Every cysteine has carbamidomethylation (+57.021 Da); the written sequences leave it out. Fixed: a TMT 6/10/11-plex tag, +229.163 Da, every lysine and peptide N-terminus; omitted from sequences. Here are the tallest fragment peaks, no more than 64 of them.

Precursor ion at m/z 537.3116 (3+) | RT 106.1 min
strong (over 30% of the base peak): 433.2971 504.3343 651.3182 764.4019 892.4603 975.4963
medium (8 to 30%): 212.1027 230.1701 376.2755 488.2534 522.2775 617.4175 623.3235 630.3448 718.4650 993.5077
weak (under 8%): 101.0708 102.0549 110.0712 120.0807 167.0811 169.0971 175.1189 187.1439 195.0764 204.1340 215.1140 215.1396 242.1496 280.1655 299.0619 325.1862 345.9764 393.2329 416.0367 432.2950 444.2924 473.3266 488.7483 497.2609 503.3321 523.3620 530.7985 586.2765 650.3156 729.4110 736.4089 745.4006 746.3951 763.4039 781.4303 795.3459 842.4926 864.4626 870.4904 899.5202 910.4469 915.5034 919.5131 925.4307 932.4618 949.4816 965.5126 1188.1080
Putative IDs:
#1 YEELQTLAGK | 0.99
Calculated mass: 1608.9129 Da
Share of listed intensity explained: 75%
Bonds covered: 9 of 9
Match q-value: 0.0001
Protein's organism: Felis catus
Measured neutral mass: 1608.913 Da
Order taken from the database: none
Peak annotations: 376.2755 [y1+], 433.2971 [y2+], 504.3343 [y3+], 617.4175 [y4+], 718.4650 [y5+], 393.2329 [b1+], 522.2775 [b2+], 651.3182 [b3+], 764.4019 [b4+], 892.4603 [b5+], 993.5077 [b6+], 746.3951 [b4-H2O+], 975.4963 [b6-H2O+], 623.3235 [a3+], 736.4089 [a4+], 864.4626 [a5+], 965.5126 [a6+], 187.1439 [int(TL-CO)], 215.1396 [int(TL)], 242.1496 [int(LQ)], 101.0708 [Q immonium], 102.0549 [E immonium], 230.1701 [cleaved tag]

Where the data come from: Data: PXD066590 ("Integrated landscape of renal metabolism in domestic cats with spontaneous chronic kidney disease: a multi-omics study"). Taxonomy: Felis catus. The protease used was trypsin. Acquisition instrument: Orbitrap Fusion Lumos.